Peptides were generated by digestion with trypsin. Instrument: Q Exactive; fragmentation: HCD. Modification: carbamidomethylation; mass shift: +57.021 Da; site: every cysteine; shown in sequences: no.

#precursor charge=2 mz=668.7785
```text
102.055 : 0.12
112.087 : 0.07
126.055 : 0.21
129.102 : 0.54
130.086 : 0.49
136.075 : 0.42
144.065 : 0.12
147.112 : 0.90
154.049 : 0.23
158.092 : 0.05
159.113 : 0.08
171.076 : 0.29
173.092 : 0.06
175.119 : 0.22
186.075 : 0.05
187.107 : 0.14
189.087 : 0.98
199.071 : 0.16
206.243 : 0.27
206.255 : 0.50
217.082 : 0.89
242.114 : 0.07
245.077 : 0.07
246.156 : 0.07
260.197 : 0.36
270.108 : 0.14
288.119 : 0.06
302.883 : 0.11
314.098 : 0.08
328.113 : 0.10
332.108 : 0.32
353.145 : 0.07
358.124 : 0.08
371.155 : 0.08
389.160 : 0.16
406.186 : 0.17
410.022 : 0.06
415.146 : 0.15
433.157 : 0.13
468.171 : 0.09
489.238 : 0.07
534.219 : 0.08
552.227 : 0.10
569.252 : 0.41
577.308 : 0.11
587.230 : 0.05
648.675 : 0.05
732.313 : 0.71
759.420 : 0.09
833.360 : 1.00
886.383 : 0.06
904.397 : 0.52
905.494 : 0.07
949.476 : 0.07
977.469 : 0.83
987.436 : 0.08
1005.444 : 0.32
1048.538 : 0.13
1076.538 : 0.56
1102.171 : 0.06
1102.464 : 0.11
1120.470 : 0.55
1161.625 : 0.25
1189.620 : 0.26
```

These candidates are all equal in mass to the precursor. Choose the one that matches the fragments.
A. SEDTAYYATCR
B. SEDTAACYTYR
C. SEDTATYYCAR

C, which is SEDTATYYCAR. Matched b and y ions per candidate: 8 for A, 8 for B and 12 for C.

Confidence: confident, 99%
Identified fragments:
102.055: immonium E
112.087: immonium R-NH3
136.075: immonium Y
158.092: y1-NH3+
173.092: int(TA)
175.119: y1+
189.087: a2+
199.071: b2-H2O+
217.082: b2+
245.077: int(ED)
246.156: y2+
270.108: int(DTA-H2O)
288.119: int(DTA)
314.098: b3-H2O+
332.108: b3+
389.160: y3-NH3+
406.186: y3+
415.146: b4-H2O+
433.157: b4+
552.227: y4-NH3+
569.252: y4+
587.230: b6-H2O+
732.313: y5+
833.360: y6+
886.383: y7-H2O+
904.397: y7+
987.436: y8-H2O+
1005.444: y8+
1102.464: y9-H2O+
1120.470: y9+